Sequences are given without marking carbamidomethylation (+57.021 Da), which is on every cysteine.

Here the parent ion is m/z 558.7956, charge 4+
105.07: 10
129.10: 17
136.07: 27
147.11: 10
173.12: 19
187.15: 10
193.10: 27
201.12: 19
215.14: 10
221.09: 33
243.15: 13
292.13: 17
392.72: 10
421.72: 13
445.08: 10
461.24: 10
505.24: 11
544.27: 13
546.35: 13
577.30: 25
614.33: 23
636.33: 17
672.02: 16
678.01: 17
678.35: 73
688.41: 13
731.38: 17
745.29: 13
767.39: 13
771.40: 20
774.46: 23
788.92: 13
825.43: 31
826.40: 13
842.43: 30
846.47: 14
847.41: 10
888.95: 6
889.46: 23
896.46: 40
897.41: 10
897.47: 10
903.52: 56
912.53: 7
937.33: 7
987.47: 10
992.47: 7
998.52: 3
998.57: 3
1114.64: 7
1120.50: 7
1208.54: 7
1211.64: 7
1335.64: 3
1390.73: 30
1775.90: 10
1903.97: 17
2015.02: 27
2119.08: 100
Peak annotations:
- y(1)-H2O, 129.10
- immonium Y, 136.07
- b(2), 201.12
- y(7)^2, 392.72
- b(8)^2, 421.72
- y(11)^2, 614.33
- y(18)^3, 678.01
- y(13)^2, 731.38
- b(7), 771.40
- b(8), 842.43
- y(8), 912.53
- b(9)-H2O, 987.47
- y(12), 1390.73
- y(16), 1775.90
- y(17), 1903.97
- y(18)-NH3, 2015.02
- y(19), 2119.08
Top candidate: ISQKAENAYDSIKHSSLVNK
Certainty: fairly confident, 90%
Other contenders: none
Chemical formula: C96H158N28O33
Monoisotopic mass: 2231.1546 Da
Precursor mass error: -0.6 ppm
Backbone bonds with an ion: 9 of 19
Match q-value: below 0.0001

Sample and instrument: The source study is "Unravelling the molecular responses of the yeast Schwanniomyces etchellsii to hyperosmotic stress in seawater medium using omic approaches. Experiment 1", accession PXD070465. Sample conditions: organism: Schwanniomyces etchellsii; strain: CECT 11406; material: yeast cells. Cleavage enzyme: trypsin. Which instrument? TripleTOF 6600+.